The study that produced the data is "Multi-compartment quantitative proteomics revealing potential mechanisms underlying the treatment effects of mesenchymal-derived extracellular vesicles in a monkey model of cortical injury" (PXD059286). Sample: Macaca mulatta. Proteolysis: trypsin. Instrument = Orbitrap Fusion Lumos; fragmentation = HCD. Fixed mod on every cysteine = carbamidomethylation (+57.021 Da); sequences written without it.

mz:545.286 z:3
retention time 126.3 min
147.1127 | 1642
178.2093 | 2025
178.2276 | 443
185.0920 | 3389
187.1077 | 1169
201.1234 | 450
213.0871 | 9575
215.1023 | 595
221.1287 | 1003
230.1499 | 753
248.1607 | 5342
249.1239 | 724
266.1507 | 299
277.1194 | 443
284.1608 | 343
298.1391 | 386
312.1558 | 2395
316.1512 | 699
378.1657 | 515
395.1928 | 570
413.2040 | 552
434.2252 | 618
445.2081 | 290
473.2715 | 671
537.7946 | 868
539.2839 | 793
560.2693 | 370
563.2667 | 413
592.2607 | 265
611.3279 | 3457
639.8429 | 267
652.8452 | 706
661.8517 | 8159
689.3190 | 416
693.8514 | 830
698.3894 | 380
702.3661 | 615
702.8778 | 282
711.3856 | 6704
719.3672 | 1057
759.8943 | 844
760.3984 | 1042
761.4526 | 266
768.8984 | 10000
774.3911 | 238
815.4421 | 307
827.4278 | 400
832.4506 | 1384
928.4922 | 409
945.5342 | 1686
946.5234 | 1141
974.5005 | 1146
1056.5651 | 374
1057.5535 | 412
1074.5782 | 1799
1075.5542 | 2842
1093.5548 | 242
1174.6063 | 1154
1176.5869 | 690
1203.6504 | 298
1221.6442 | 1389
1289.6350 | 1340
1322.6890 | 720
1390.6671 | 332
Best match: PDVTFELLREGETK
How sure: 99%
Modifications: none
Elemental formula: C72H116N18O25
Explained intensity: 83%
Bond coverage: 12 of 13
Peptide ends: one end was not made by the enzyme
Residues the ladder does not order: G11-E12
Ion assignments:
- 768.8984: y13(2+)
- 213.0871: b2
- 661.8517: y11(2+)
- 711.3856: y12(2+)
- 248.1607: y2
- 611.3279: y10(2+)
- 185.0920: a2
- 312.1558: b3
- 1074.5782: y9
- 945.5342: y8
- 147.1127: y1
- 1221.6442: y10
- 832.4506: y7
- 187.1077: internal-DV-CO
- 719.3672: y6
- 760.3984: y13-H2O(2+) iso1
- 221.1287: internal-TF-CO
- 537.7946: y9(2+)
- 759.8943: y13-H2O(2+)
- 693.8514: b12(2+)
- 539.2839: prec-H2O(3+)
- 230.1499: y2-H2O
- 249.1239: internal-TF
- 1322.6890: y11
- 652.8452: y11-H2O(2+)
- 316.1512: internal-DVT
- 473.2715: y8(2+)
- 434.2252: y4
- 215.1023: internal-DV
- 395.1928: b4-H2O
- 413.2040: b4
- 378.1657: internal-TFE
- 201.1234: internal-VT
- 277.1194: internal-FE
- 689.3190: b6
- 563.2667: y5
- 1057.5535: y9-NH3
- 298.1391: internal-DVT-H2O
- 1056.5651: y9-H2O
- 560.2693: b5
- 284.1608: a3
- 702.8778: y12-NH3(2+)